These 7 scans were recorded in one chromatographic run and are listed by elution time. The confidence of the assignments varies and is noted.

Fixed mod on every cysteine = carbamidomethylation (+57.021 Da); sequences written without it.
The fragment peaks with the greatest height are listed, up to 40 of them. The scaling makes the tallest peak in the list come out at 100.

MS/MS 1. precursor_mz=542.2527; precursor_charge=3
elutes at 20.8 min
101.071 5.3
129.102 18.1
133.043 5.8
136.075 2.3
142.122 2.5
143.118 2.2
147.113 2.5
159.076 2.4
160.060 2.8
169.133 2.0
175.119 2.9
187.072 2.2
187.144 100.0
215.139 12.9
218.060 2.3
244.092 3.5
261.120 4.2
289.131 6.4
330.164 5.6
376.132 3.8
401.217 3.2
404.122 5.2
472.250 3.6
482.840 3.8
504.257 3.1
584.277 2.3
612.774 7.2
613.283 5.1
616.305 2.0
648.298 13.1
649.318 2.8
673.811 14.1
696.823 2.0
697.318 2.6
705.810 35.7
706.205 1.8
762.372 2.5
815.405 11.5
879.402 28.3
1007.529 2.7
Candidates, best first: {"TIDAGCKPYM[Oxidation]APER": "confident, 99%"}
Share of listed intensity explained: 80%
Cleavages seen: 8 of 13
Observed mass: 1623.736 Da
Annotation:
101.071 5.3 [?]
129.102 18.1 [?]
133.043 5.8 [imm C(cam)]
136.075 2.3 [imm Y]
142.122 2.5 [?]
143.118 2.2 [?]
147.113 2.5 [?]
159.076 2.4 [int DA-CO]
160.060 2.8 [?]
169.133 2.0 [?]
175.119 2.9 [y1]
187.072 2.2 [int DA]
187.144 100.0 [a2]
215.139 12.9 [b2]
218.060 2.3 [int GC]
244.092 3.5 [int DAG]
261.120 4.2 [?]
289.131 6.4 [int CK]
330.164 5.6 [b3]
376.132 3.8 [?]
401.217 3.2 [y3]
404.122 5.2 [int DAGC]
472.250 3.6 [y4]
482.840 3.8 [?]
504.257 3.1 [y8++]
584.277 2.3 [y9++]
612.774 7.2 [b11++]
613.283 5.1 [?]
616.305 2.0 [?]
648.298 13.1 [y11++]
649.318 2.8 [?]
673.811 14.1 [y12-CH4SO++]
696.823 2.0 [?]
697.318 2.6 [?]
705.810 35.7 [y12++]
706.205 1.8 [?]
762.372 2.5 [?]
815.405 11.5 [y7-CH4SO]
879.402 28.3 [y7]
1007.529 2.7 [?]

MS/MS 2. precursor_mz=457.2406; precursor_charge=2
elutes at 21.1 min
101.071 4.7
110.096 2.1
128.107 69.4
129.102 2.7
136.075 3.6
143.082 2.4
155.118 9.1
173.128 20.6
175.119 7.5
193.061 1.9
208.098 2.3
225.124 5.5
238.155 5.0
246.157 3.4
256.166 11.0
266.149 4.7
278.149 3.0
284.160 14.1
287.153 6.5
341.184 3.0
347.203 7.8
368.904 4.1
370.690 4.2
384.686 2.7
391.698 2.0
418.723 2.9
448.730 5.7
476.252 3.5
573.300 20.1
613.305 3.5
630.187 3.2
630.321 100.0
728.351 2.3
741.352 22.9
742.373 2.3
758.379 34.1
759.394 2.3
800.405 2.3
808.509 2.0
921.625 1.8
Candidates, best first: {"[Acetyl]-LQGPETAR": "confident, 99%"}
Share of listed intensity explained: 79%
Cleavages seen: 7 of 7
Observed mass: 912.467 Da
Annotation:
101.071 4.7 [imm Q]
110.096 2.1 [?]
128.107 69.4 [a1]
129.102 2.7 [?]
136.075 3.6 [?]
143.082 2.4 [?]
155.118 9.1 [?]
173.128 20.6 [?]
175.119 7.5 [y1]
193.061 1.9 [?]
208.098 2.3 [?]
225.124 5.5 [?]
238.155 5.0 [?]
246.157 3.4 [y2]
256.166 11.0 [a2]
266.149 4.7 [b2-H2O]
278.149 3.0 [y5-H2O++]
284.160 14.1 [b2]
287.153 6.5 [y5++]
341.184 3.0 [b3]
347.203 7.8 [y3]
368.904 4.1 [?]
370.690 4.2 [y7-H2O++]
384.686 2.7 [?]
391.698 2.0 [?]
418.723 2.9 [?]
448.730 5.7 [parent-NH3++]
476.252 3.5 [y4]
573.300 20.1 [y5]
613.305 3.5 [?]
630.187 3.2 [?]
630.321 100.0 [y6]
728.351 2.3 [?]
741.352 22.9 [y7-NH3]
742.373 2.3 [?]
758.379 34.1 [y7]
759.394 2.3 [?]
800.405 2.3 [?]
808.509 2.0 [?]
921.625 1.8 [?]

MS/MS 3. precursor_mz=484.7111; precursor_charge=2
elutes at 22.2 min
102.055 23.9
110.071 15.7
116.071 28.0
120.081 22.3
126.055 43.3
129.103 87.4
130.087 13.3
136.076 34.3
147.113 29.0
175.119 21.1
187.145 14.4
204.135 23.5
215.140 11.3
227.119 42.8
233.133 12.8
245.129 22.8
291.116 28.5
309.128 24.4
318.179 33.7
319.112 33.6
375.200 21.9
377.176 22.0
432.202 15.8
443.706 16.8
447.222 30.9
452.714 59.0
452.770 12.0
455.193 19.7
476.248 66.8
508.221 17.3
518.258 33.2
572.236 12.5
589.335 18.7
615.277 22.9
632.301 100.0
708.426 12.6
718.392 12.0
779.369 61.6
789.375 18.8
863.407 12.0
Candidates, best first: {"[Acetyl]-M[Oxidation]FNAENGK": "confident, 99%"}
Share of listed intensity explained: 52%
Cleavages seen: 7 of 7
Observed mass: 967.408 Da
Annotation:
102.055 23.9 [imm E]
110.071 15.7 [?]
116.071 28.0 [?]
120.081 22.3 [imm F]
126.055 43.3 [?]
129.103 87.4 [y1-H2O]
130.087 13.3 [y1-NH3]
136.076 34.3 [?]
147.113 29.0 [y1]
175.119 21.1 [?]
187.145 14.4 [?]
204.135 23.5 [y2]
215.140 11.3 [?]
227.119 42.8 [?]
233.133 12.8 [?]
245.129 22.8 [?]
291.116 28.5 [?]
309.128 24.4 [a2]
318.179 33.7 [y3]
319.112 33.6 [b2-H2O]
375.200 21.9 [?]
377.176 22.0 [?]
432.202 15.8 [?]
443.706 16.8 [?]
447.222 30.9 [y4]
452.714 59.0 [parent-CH4SO++]
452.770 12.0 [?]
455.193 19.7 [?]
476.248 66.8 [?]
508.221 17.3 [?]
518.258 33.2 [y5]
572.236 12.5 [?]
589.335 18.7 [?]
615.277 22.9 [y6-NH3]
632.301 100.0 [y6]
708.426 12.6 [?]
718.392 12.0 [?]
779.369 61.6 [y7]
789.375 18.8 [?]
863.407 12.0 [?]

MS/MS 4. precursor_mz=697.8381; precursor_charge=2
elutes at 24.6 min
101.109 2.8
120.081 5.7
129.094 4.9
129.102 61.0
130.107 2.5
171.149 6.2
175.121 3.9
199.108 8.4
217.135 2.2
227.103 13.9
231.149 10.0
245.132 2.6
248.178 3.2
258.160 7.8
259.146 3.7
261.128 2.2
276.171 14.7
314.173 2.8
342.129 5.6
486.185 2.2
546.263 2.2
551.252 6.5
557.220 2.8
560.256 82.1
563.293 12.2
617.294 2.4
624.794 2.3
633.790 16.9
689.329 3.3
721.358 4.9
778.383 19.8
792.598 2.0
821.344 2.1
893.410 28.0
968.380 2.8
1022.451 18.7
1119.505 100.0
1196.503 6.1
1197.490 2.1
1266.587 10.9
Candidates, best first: {"KFPEDGSAPYGAR": "confident, 99%"}
Share of listed intensity explained: 75%
Cleavages seen: 8 of 12
Observed mass: 1393.662 Da
Annotation:
101.109 2.8 [a1]
120.081 5.7 [imm F]
129.094 4.9 [?]
129.102 61.0 [?]
130.107 2.5 [?]
171.149 6.2 [?]
175.121 3.9 [y1]
199.108 8.4 [int PE-CO]
217.135 2.2 [?]
227.103 13.9 [int PE]
231.149 10.0 [?]
245.132 2.6 [?]
248.178 3.2 [a2]
258.160 7.8 [b2-H2O]
259.146 3.7 [b2-NH3]
261.128 2.2 [?]
276.171 14.7 [b2]
314.173 2.8 [?]
342.129 5.6 [int PED]
486.185 2.2 [int PEDGS]
546.263 2.2 [y5-NH3]
551.252 6.5 [y11-H2O++]
557.220 2.8 [int PEDGSA]
560.256 82.1 [y11++]
563.293 12.2 [y5]
617.294 2.4 [b5]
624.794 2.3 [?]
633.790 16.9 [y12++]
689.329 3.3 [parent-NH3++]
721.358 4.9 [y7]
778.383 19.8 [y8]
792.598 2.0 [?]
821.344 2.1 [?]
893.410 28.0 [y9]
968.380 2.8 [?]
1022.451 18.7 [y10]
1119.505 100.0 [y11]
1196.503 6.1 [?]
1197.490 2.1 [?]
1266.587 10.9 [?]

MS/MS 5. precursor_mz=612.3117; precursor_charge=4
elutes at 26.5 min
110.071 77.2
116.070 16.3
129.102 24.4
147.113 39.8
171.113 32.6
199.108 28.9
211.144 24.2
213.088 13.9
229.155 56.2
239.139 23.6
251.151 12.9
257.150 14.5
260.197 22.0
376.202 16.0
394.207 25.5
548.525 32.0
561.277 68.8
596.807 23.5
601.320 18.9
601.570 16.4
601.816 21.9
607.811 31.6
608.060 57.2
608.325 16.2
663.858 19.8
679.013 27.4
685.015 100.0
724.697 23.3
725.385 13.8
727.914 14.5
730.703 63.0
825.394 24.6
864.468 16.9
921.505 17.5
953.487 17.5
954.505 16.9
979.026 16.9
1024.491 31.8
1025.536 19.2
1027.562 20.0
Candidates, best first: {"[Acetyl]-TLHPDLGTDKDKEQWKEVHK": "possible, 60%"}
Observed mass: 2445.218 Da
Annotation:
110.071 77.2 [imm H]
116.070 16.3 [a1]
129.102 24.4 [y1-H2O]
147.113 39.8 [y1]
171.113 32.6 [int LG]
199.108 28.9 [?]
211.144 24.2 [?]
213.088 13.9 [int PD]
229.155 56.2 [a2]
239.139 23.6 [b2-H2O]
251.151 12.9 [int LH]
257.150 14.5 [b2]
260.197 22.0 [?]
376.202 16.0 [b3-H2O]
394.207 25.5 [b3]
548.525 32.0 [?]
561.277 68.8 [?]
596.807 23.5 [?]
601.320 18.9 [?]
601.570 16.4 [?]
601.816 21.9 [?]
607.811 31.6 [parent-H2O++++]
608.060 57.2 [parent-NH3++++]
608.325 16.2 [?]
663.858 19.8 [?]
679.013 27.4 [?]
685.015 100.0 [y17+++]
724.697 23.3 [?]
725.385 13.8 [?]
727.914 14.5 [?]
730.703 63.0 [y18+++]
825.394 24.6 [?]
864.468 16.9 [?]
921.505 17.5 [?]
953.487 17.5 [?]
954.505 16.9 [y7]
979.026 16.9 [?]
1024.491 31.8 [?]
1025.536 19.2 [?]
1027.562 20.0 [?]

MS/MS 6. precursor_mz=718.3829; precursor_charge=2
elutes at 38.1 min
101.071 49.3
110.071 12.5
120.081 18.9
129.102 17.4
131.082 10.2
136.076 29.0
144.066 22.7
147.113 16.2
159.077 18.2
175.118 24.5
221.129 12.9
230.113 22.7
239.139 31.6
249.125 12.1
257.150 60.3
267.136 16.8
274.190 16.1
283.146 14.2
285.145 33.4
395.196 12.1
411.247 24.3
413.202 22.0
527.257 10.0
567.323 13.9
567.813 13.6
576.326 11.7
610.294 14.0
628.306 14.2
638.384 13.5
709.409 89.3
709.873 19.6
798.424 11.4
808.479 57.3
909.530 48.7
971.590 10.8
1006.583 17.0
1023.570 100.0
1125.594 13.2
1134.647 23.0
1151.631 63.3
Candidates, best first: {"[Acetyl]-ELQNTVANLHVR": "confident, 99%"}
Share of listed intensity explained: 72%
Cleavages seen: 9 of 11
Observed mass: 1434.751 Da
Annotation:
101.071 49.3 [imm Q]
110.071 12.5 [imm H]
120.081 18.9 [?]
129.102 17.4 [?]
131.082 10.2 [?]
136.076 29.0 [?]
144.066 22.7 [a1]
147.113 16.2 [?]
159.077 18.2 [?]
175.118 24.5 [y1]
221.129 12.9 [?]
230.113 22.7 [?]
239.139 31.6 [?]
249.125 12.1 [?]
257.150 60.3 [a2]
267.136 16.8 [b2-H2O]
274.190 16.1 [y2]
283.146 14.2 [?]
285.145 33.4 [b2]
395.196 12.1 [b3-H2O]
411.247 24.3 [y3]
413.202 22.0 [b3]
527.257 10.0 [?]
567.323 13.9 [y10-H2O++]
567.813 13.6 [y10-NH3++]
576.326 11.7 [y10++]
610.294 14.0 [b5-H2O]
628.306 14.2 [b5]
638.384 13.5 [y5]
709.409 89.3 [y6]
709.873 19.6 [parent-NH3++]
798.424 11.4 [?]
808.479 57.3 [y7]
909.530 48.7 [y8]
971.590 10.8 [?]
1006.583 17.0 [?]
1023.570 100.0 [y9]
1125.594 13.2 [?]
1134.647 23.0 [?]
1151.631 63.3 [y10]

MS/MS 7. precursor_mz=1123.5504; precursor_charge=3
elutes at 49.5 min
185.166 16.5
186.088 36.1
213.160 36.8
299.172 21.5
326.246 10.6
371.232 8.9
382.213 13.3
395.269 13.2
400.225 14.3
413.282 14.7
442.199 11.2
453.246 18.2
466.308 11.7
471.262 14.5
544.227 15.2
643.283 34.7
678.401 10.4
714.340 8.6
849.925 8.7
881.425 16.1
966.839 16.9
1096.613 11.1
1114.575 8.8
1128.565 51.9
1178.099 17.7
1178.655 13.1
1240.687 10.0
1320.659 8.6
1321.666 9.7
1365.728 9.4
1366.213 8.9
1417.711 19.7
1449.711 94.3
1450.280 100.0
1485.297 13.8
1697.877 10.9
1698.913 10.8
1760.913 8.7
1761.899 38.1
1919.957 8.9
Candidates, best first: {"GQLTAPACSQVPLQDYQSALEASM[Oxidation]KPFISSK": "possible, 60%"}
Observed mass: 3367.629 Da
Annotation:
185.166 16.5 [?]
186.088 36.1 [b2]
213.160 36.8 [?]
299.172 21.5 [b3]
326.246 10.6 [?]
371.232 8.9 [?]
382.213 13.3 [b4-H2O]
395.269 13.2 [?]
400.225 14.3 [b4]
413.282 14.7 [?]
442.199 11.2 [?]
453.246 18.2 [b5-H2O]
466.308 11.7 [?]
471.262 14.5 [b5]
544.227 15.2 [?]
643.283 34.7 [?]
678.401 10.4 [?]
714.340 8.6 [?]
849.925 8.7 [?]
881.425 16.1 [?]
966.839 16.9 [?]
1096.613 11.1 [?]
1114.575 8.8 [?]
1128.565 51.9 [y20++]
1178.099 17.7 [y21++]
1178.655 13.1 [?]
1240.687 10.0 [?]
1320.659 8.6 [?]
1321.666 9.7 [?]
1365.728 9.4 [?]
1366.213 8.9 [?]
1417.711 19.7 [y26-CH4SO++]
1449.711 94.3 [y26++]
1450.280 100.0 [?]
1485.297 13.8 [?]
1697.877 10.9 [?]
1698.913 10.8 [?]
1760.913 8.7 [?]
1761.899 38.1 [?]
1919.957 8.9 [?]

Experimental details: The sample material stems from Homo sapiens. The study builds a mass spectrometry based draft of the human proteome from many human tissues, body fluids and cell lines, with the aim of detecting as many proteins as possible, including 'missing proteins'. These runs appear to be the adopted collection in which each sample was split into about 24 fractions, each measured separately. The digest was prepared with trypsin. Method used for fragmentation: HCD.